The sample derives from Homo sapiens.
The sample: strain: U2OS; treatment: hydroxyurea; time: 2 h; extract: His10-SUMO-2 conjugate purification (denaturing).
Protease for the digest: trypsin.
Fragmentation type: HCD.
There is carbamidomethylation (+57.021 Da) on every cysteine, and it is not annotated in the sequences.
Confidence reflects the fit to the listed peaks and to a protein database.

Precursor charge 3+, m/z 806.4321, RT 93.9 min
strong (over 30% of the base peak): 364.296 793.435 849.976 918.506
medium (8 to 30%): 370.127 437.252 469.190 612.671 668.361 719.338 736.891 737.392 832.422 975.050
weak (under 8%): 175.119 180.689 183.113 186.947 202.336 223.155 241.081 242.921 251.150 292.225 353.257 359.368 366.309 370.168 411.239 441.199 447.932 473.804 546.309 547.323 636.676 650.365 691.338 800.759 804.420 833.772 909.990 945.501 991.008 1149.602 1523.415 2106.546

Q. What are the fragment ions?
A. 175.119 [y_1], 223.155 [int. LH-CO], 241.081 [b_2], 251.150 [int. LH], 370.127 [b_3], 411.239 [y_6²⁺], 437.252 [y_3], 441.199 [a_4], 469.190 [b_4], 668.361 [y_11²⁺], 691.338 [a_6], 719.338 [b_6], 736.891 [y_12²⁺], 737.392 [y_12²⁺ isotope], 793.435 [y_13²⁺], 800.759 [prec-NH3³⁺], 804.420 [a_7], 832.422 [b_7], 849.976 [y_14²⁺], 909.990 [y_15-NH3²⁺], 918.506 [y_15²⁺], 945.501 [b_8], 975.050 [y_16²⁺], 991.008 [b_17²⁺]

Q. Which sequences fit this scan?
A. (pyro)-QEEVLHILHGLGWTLRDYVR
Probability correct: 99%

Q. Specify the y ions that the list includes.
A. y1, y3, y6, y11, y12, y13, y14, y15 and y16.

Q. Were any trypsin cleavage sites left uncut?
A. 1 in total, after R16.

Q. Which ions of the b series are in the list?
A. b2, b3, b4, b6, b7, b8 and b17.

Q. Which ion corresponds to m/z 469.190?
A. Ion b_4 is the peak at m/z 469.190: the first 4 residues (QEEV), charge 1+.